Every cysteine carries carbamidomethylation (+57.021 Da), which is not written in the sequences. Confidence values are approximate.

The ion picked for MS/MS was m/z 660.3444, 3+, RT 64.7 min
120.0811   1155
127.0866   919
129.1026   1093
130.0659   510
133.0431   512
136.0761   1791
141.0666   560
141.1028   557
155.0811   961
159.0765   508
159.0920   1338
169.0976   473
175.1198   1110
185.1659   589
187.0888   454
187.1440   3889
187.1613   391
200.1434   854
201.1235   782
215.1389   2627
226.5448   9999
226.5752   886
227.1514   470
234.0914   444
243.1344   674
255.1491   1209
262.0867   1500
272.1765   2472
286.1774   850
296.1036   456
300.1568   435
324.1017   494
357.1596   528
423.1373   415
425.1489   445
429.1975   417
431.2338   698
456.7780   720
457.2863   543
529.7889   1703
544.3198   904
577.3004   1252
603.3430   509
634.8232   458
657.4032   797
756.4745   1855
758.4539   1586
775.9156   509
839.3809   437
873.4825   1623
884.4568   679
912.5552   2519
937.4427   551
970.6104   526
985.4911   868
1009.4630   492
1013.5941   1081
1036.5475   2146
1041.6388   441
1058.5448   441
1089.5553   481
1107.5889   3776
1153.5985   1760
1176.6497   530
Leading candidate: ADIELTCYTPAGIDAIKK
Reliability: highly likely, 90%
Mods: only the fixed ones
Elemental formula: C87H143N21O29S
Precursor mass error: +1.6 ppm
Explained intensity: 14%
Precursor neutral mass: 1978.011 Da
Fragment ions:
m/z 912.5552: y(9)
m/z 136.0761: imm(Y)
m/z 129.1026: y(1)-H2O
m/z 1013.5941: y(10)
m/z 456.7780: y(9)(2+)
m/z 1176.6497: y(11)
m/z 133.0431: imm(C(cam))
m/z 775.9156: y(14)(2+)
m/z 159.0765: a(2)
m/z 300.1568: b(3)
m/z 429.1975: b(4)

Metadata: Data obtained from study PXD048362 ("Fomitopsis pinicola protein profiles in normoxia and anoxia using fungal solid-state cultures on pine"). The sample material stems from Fomitopsis pinicola. Digestion enzyme: trypsin. Note that the instrument was Orbitrap Exploris 480.